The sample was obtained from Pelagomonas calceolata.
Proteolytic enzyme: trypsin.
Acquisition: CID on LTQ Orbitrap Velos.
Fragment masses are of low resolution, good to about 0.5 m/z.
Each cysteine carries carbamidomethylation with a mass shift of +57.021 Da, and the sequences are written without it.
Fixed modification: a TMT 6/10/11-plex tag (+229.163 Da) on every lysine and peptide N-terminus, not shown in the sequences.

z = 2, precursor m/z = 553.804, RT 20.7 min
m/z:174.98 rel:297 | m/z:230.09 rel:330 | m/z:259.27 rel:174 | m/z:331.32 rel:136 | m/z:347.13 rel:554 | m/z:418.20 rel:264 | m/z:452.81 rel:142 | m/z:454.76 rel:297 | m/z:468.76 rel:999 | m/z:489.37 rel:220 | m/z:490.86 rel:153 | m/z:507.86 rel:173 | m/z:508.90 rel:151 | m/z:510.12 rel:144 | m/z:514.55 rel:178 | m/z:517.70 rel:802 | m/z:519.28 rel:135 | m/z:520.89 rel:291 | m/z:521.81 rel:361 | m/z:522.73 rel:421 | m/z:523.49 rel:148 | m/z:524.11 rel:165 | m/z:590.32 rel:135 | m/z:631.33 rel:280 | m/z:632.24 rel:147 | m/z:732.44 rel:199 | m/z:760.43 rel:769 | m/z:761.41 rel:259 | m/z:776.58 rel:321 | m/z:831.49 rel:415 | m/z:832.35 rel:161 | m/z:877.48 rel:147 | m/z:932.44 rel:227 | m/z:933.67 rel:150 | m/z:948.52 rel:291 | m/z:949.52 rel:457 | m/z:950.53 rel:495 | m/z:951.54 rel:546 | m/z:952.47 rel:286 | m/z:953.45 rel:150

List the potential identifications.
TSVNEATR (99%)

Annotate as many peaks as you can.
y(1) at 174.98 | b(1) at 331.32 | y(3) at 347.13 | b(2) at 418.20 | a(3) at 489.37 | y(5) at 590.32 | b(4) at 631.33 | b(4) iso1 at 632.24 | b(5) at 760.43 | b(5) iso1 at 761.41 | b(6) at 831.49 | b(6) iso1 at 832.35 | b(7) at 932.44

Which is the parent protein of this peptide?
TOG domain-containing protein (PCAL00307_LOCUS7219, A0A7S4E5T3), residues 86 to 93 (other genes whose proteins hold it: 1).